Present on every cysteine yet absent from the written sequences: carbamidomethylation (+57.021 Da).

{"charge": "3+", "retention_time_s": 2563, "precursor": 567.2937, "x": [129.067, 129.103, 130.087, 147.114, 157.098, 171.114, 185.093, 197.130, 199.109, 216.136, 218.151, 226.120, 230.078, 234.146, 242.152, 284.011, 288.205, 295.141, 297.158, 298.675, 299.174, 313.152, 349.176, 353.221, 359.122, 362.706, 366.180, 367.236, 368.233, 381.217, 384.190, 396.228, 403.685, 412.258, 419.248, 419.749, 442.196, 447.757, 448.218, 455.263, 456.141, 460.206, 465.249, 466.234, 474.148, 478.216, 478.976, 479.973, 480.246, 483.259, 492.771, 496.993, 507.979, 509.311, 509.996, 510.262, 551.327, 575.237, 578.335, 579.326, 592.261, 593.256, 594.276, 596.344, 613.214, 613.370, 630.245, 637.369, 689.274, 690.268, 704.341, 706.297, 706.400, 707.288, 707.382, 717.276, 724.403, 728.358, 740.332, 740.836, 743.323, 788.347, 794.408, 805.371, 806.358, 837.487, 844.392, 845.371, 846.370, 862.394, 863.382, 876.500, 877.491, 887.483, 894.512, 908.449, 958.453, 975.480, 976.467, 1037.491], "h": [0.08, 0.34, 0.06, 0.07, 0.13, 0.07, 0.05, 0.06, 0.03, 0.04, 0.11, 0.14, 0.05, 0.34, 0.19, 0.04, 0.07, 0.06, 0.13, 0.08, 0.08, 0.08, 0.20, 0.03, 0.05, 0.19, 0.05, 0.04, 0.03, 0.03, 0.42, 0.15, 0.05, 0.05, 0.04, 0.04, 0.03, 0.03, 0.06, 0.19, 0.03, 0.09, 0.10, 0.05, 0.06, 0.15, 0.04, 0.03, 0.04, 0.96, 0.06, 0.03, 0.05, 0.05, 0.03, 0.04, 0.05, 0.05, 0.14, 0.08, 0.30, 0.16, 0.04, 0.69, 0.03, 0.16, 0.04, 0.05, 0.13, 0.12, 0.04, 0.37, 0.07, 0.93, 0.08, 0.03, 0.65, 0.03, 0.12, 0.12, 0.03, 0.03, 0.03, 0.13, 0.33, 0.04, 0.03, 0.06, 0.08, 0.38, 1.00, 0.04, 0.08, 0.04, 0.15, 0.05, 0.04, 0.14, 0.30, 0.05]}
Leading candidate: SPQAVLQLGVN(deam)NEDSK
Est. probability: 80%
Lower-ranked matches: SPQAVLQLGVNNEDSK via the M+1 peak (10%); SPQAVLQLGVNN(deam)EDSK (10%)
Source protein: COMM domain-containing protein 10 (COMMD10, Q9Y6G5) | Position in protein: 155-170 | Organism: Homo sapiens | Observed mass: 1698.859 Da
Peak assignments for the leading candidate:
  147.11 y1
  234.15 y2
  349.18 y3
  478.22 y4
  592.26 y5
  707.29 y6
  806.36 y7
  403.69 y7++
  863.38 y8
  976.47 y9
  185.09 b2
  313.15 b3
  384.19 b4
  483.26 b5
  596.34 b6
  724.40 b7
  837.49 b8
  894.51 b9
  129.10 y1-H2O
  130.09 y1-NH3
  216.14 y2-H2O
  460.21 y4-H2O
  575.24 y5-NH3
  689.27 y6-H2O
  690.27 y6-NH3
  788.35 y7-H2O
  845.37 y8-H2O
  958.45 y9-H2O
  295.14 b3-H2O
  366.18 b4-H2O
  465.25 b5-H2O
  466.23 b5-NH3
  578.34 b6-H2O
  706.40 b7-H2O
  707.38 b7-NH3
  876.50 b9-H2O
  877.49 b9-NH3
  157.10 a2
  455.26 a5
  171.11 int(AV)
  226.12 int(PQ)
  230.08 int(N(deam)N)
  242.15 int(LQ)
  297.16 int(PQA)
  299.17 int(QAV)
  359.12 int(N(deam)NE)
  396.23 int(PQAV)
  412.26 int(QAVL)
  474.15 int(N(deam)NED)
  509.31 int(PQAVL)
  637.37 int(PQAVLQ)

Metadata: This one is from Homo sapiens. Protein cleavage by trypsin. Peptides were fragmented with HCD.